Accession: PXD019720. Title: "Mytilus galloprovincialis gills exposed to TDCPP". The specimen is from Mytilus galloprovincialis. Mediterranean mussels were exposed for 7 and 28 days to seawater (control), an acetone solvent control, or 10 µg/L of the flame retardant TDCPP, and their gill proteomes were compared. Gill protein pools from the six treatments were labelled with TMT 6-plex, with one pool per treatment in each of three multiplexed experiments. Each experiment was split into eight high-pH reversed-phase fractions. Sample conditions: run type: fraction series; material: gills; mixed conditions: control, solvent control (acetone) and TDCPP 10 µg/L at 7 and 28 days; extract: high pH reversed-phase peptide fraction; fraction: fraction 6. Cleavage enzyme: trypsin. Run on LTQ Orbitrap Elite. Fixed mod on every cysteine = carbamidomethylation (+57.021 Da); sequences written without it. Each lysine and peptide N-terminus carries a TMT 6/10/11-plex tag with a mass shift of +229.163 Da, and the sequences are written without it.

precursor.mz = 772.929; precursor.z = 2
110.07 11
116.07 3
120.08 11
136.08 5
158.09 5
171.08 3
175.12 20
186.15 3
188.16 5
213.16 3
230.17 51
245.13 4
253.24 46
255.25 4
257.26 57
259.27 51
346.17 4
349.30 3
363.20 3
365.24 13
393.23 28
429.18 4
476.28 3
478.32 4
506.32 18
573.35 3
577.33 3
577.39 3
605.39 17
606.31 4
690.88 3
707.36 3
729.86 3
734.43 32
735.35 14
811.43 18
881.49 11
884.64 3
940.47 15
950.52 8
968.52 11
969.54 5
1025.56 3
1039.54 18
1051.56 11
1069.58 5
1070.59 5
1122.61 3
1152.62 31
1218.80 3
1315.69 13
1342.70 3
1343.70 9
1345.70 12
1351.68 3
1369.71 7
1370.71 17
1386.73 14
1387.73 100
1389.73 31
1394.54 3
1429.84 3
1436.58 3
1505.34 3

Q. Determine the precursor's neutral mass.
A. 1543.843 Da, calculated as (m/z − 1.00728) × 2.

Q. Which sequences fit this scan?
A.
1) YLVEFSTITSR [0.99]

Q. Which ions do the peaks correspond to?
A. [(120.08, "imm(F)"), (136.08, "imm(Y)"), (158.09, "y1-NH3"), (175.12, "y1"), (230.17, "whole tag"), (245.13, "y2-NH3"), (346.17, "y3-NH3"), (363.20, "y3"), (365.24, "a1"), (393.23, "b1"), (476.28, "y4"), (478.32, "a2"), (506.32, "b2"), (577.33, "y5"), (577.39, "a3"), (605.39, "b3"), (734.43, "b4"), (811.43, "y7"), (881.49, "b5"), (940.47, "y8"), (950.52, "b6-H2O"), (968.52, "b6"), (1039.54, "y9"), (1051.56, "b7-H2O"), (1069.58, "b7"), (1152.62, "y10")]

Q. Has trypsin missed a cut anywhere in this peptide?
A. No missed sites.

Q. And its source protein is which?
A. Poly [ADP-ribose] polymerase (MGAL_10B032600, A0A8B6CYA7), residues 1977 to 1987.

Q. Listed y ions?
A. y1, y3, y4, y5, y7, y8, y9 and y10.